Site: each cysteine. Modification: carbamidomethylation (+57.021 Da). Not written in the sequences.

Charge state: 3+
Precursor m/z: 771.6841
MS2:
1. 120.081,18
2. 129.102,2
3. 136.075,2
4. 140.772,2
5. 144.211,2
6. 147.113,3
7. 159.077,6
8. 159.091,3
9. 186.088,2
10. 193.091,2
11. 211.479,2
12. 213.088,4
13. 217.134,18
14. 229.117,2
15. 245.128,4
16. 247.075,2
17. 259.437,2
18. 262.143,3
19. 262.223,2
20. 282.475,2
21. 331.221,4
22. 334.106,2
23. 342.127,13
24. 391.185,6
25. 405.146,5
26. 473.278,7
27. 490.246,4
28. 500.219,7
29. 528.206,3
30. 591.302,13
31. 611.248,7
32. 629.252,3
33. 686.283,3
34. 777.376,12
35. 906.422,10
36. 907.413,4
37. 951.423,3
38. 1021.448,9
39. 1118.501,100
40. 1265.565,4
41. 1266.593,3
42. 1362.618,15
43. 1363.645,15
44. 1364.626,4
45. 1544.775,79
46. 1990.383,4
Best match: ASMDLANFTPFPDEWTVEDK
Probability: 99%
Calculated monoisotopic mass: 2312.0307 Da | Explained intensity: 66% | Cleavages seen: 13 of 19 | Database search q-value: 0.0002 | Order not shown by the fragments: A1-S2, M3-D4, L5-T9
What each peak is: imm F (120.081); y1-H2O (129.102); y1 (147.113); b2 (159.077); imm W (159.091); internal-AN (186.088); internal-PD (213.088); internal-PF-CO (217.134); internal-DL (229.117); internal-PF (245.128); internal-MD (247.075); y2 (262.143); internal-SMD (334.106); internal-PDE (342.127); y3 (391.185); b4 (405.146); y4 (490.246); b5-H2O (500.219); internal-PDEW (528.206); y5 (591.302); b7-NH3 (686.283); y6 (777.376); y7 (906.422); b9 (951.423); y8 (1021.448); y9 (1118.501); y10 (1265.565); y11 (1362.618)

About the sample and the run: Organisms in this study: Spodoptera frugiperda and Trichoplusia ni. Sample details: strain: High Five; material: cells; extract: tryptic peptides, high pH reversed-phase prefractionated; method: MaxQuant Andromeda peak list, HCD FTMS. Protease used: trypsin. Note that fragments of known charge are reported as if singly charged.